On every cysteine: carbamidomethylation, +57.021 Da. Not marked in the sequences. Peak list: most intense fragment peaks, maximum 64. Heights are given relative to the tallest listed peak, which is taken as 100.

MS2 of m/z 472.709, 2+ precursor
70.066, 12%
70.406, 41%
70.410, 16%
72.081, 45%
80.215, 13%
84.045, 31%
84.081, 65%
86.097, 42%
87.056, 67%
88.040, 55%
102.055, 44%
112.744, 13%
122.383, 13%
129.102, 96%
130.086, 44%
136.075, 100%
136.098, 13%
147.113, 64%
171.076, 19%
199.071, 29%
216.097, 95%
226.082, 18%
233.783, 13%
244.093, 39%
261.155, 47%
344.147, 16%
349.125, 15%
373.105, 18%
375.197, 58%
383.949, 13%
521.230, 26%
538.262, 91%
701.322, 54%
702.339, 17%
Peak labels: 136.075 [Y immonium]; 129.102 [y1-18]; 216.097 [a2]; 538.262 [y4]; 87.056 [a1]; 84.081 [K-17 immonium]; 147.113 [y1]; 375.197 [y3]; 701.322 [y5]; 261.155 [y2]; 130.086 [y1-17]; 102.055 [E immonium]; 244.093 [b2]; 84.045 [E-18 immonium]; 521.230 [y4-17]; 226.082 [b2-18]
Suggested sequence: NEYYNNK (near certain, 99%)
Mods: none
Chemical formula: C41H57N11O15
Monoisotopic mass: 943.4036 Da
Intensity explained: 70%
Bond coverage: 5 of 6
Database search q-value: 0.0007
Organism: Flavobacterium johnsoniae
Precursor neutral mass: 943.403 Da
Order not shown by the fragments: N1-E2

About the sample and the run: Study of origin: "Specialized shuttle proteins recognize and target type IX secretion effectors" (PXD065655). Sample: Flavobacterium johnsoniae. Recorded for this sample: strain: CJ1827 (streptomycin-resistant derivative of ATCC 17061); material: cell lysate; medium: Casitone Yeast Extract (CYE); extract: anti-GFP co-immunoprecipitation after DSSO cross-linking. Digestion: trypsin. Instrument: Q Exactive Plus. Where isotope peaks gave a fragment's charge, it was converted to its singly charged m/z.